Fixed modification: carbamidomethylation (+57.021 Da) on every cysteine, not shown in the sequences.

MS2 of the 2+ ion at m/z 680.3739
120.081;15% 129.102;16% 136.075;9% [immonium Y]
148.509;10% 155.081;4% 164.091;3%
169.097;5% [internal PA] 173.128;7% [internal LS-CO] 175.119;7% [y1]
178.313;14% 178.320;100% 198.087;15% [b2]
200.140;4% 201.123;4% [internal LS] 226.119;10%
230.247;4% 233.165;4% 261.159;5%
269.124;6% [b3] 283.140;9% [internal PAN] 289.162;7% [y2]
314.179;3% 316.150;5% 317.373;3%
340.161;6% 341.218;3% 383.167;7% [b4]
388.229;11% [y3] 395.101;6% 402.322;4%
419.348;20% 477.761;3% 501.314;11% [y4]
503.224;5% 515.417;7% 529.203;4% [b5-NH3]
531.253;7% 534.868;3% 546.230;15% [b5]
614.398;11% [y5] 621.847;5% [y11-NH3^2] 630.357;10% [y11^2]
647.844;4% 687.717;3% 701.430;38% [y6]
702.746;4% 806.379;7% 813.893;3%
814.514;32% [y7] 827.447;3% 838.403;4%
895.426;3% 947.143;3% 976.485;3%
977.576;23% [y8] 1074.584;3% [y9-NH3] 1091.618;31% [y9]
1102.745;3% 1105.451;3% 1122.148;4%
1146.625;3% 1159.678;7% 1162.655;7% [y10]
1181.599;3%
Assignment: [Carbamyl]-GPANYLSLLVNR (0.85)
Theoretical neutral mass: 1358.7306 Da | Precursor mass error: +1.9 ppm | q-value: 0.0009 | Measured neutral mass: 1358.733 Da | Order taken from the database: none

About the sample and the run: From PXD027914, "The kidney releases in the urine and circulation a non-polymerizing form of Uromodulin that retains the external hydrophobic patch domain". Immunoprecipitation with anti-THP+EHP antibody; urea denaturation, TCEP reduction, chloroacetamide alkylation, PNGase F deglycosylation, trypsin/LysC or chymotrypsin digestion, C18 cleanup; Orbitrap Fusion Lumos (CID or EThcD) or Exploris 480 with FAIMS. Conditions of this sample: organism: Homo sapiens; method: Orbitrap Fusion Lumos, trypsin digest, EThcD. enzyme=trypsin. Acquired with HCD fragmentation.